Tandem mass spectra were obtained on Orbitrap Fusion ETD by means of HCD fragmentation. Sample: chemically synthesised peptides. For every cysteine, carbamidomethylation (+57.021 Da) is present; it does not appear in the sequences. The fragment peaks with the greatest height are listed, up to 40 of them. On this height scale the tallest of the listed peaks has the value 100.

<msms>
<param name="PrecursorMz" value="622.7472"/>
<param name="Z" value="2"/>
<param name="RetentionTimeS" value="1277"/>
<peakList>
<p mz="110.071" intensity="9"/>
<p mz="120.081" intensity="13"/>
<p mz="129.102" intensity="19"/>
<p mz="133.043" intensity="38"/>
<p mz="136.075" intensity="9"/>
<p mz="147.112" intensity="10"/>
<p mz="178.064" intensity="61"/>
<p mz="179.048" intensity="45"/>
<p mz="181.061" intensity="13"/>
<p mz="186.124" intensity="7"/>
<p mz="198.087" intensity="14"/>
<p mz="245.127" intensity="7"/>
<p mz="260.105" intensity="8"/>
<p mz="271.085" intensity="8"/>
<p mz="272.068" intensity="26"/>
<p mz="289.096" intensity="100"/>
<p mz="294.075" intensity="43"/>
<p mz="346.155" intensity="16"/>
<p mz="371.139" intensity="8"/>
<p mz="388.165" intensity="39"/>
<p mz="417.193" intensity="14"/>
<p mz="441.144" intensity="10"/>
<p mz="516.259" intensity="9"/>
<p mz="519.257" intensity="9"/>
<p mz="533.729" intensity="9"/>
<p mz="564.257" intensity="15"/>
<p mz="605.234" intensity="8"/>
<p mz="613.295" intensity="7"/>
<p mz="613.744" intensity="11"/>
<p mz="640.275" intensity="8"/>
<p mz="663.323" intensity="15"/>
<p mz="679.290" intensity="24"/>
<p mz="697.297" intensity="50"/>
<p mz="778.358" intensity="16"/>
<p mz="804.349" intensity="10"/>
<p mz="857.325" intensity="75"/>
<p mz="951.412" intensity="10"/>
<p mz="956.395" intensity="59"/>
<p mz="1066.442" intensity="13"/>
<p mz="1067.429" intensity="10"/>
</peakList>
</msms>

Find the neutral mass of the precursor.
The calculation (m/z − 1.00728) × 2 returns 1243.480 Da.

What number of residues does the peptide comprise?
Length: 10 residues.

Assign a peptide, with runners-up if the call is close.
CQVCGKAFDC
Match confidence: almost certain

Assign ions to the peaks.
179.048 y1, 294.075 y2, 441.144 y3, 640.275 y5, 697.297 y6, 857.325 y7, 956.395 y8, 289.096 b2, 388.165 b3, 804.349 b7, 951.412 b8, 1066.442 b9, 533.729 b9^2, 679.290 y6-18, 1067.429 y9-17, 271.085 b2-18, 272.068 b2-17, 371.139 b3-17, 133.043 a1, 613.744 precursor-18^2, 186.124 GK internal, 260.105 VC internal, 346.155 CGK internal, 417.193 CGKA internal, 120.081 imm. F

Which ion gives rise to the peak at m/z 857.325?
Peak at m/z 857.325, assigned y7: the last 7 residues (CGKAFDC), charge 1+.